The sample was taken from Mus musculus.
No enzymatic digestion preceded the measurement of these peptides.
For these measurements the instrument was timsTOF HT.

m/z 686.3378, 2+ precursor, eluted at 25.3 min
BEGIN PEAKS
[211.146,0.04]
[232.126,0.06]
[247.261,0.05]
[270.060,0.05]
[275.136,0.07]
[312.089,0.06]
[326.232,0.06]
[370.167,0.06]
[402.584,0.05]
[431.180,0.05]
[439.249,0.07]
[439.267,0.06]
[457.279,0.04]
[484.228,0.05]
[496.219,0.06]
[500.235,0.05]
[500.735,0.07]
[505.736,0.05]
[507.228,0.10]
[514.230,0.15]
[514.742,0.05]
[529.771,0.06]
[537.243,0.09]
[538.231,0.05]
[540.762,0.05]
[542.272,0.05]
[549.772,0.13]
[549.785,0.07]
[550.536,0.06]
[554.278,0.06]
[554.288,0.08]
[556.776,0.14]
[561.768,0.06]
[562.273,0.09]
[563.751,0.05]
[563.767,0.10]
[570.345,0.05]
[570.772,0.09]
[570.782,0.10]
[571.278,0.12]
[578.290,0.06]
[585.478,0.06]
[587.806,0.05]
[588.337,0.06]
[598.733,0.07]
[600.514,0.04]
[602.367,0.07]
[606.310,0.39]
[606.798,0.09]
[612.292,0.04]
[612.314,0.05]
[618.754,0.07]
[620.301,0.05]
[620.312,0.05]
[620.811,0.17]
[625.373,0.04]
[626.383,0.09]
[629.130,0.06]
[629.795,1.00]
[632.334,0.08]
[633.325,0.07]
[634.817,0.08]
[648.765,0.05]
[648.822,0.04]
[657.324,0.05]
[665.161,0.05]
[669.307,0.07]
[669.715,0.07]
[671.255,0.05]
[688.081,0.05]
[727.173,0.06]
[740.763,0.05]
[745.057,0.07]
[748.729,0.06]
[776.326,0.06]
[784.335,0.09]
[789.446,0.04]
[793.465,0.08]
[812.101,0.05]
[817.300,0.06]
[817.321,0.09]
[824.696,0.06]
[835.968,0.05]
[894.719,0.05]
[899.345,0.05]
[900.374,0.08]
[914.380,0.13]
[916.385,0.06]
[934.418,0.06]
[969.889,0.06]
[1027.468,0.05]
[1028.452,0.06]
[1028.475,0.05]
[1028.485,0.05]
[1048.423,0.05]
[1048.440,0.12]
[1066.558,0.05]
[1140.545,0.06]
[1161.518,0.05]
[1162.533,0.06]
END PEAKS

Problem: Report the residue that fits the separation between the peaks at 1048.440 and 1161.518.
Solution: Between the peaks lies a gap of 113.078, matching leucine or isoleucine (L/I), for which the residue mass is 113.084.

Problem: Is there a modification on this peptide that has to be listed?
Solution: No modification to report.

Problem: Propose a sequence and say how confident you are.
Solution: LPLDDDDDKIVGG
Assignment confidence: very strong, 99%

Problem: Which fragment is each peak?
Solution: 211.146 (b2) | 232.126 (y3) | 439.249 (b4) | 514.230 (b9^2) | 554.278 (b5) | 561.768 (b10-H2O^2) | 562.273 (b10-H2O^2 13C) | 570.772 (b10^2) | 571.278 (b10^2 13C) | 588.337 (y6) | 620.312 (b11^2) | 629.795 (y12^2) | 648.822 (b12^2) | 669.307 (b6) | 671.255 (PLDDDD internal) | 784.335 (b7) | 916.385 (y9-NH3) | 1027.468 (b9) | 1028.475 (b9 13C) | 1048.440 (y10) | 1140.545 (b10) | 1161.518 (y11)